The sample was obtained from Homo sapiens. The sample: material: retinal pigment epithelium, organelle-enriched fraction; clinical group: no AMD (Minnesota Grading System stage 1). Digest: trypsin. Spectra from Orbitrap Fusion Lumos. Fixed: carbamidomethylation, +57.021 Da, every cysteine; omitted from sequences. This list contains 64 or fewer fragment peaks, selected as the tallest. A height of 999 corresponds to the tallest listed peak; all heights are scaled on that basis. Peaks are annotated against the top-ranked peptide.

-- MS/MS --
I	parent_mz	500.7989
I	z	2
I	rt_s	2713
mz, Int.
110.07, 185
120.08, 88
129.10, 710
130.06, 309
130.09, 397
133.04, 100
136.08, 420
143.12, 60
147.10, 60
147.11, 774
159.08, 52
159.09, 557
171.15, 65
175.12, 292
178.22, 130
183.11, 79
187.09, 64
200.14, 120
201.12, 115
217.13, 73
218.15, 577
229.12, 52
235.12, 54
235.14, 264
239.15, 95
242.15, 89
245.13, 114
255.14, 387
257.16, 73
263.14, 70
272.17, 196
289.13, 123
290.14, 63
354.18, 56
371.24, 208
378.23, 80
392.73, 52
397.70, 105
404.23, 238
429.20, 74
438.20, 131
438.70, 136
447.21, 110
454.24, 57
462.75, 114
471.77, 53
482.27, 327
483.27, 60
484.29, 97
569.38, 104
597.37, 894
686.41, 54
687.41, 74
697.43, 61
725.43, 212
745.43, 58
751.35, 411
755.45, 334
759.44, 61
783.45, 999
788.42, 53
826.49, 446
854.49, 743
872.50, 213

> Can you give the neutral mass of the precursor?
999.583 Da. Working: subtract the proton mass 1.00728 from the m/z, then multiply by 2.

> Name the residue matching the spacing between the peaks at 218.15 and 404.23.
The gap amounts to 186.08; the matching residue is tryptophan (W) at residue mass 186.08.

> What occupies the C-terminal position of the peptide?
K (lysine).

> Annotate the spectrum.
b_6 (783.45); b_5 (597.37); y_1 (147.11); b_7 (854.49); y_1-18 (129.10); y_2 (218.15); Imm-W (159.09); a_7 (826.49); y_1-17 (130.09); a_6 (755.45); y_3 (404.23); y_2-18 (200.14); y_2-17 (201.12); a_5 (569.38); b_4 (484.29); b_2-17 (239.15); y_6 (745.43); b_3-17 (354.18); internal DL (229.12)

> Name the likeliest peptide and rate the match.
VRDLLWAK
Assignment confidence: high, 99%

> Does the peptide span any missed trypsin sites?
Missed cleavages: 1; C-terminal to R2.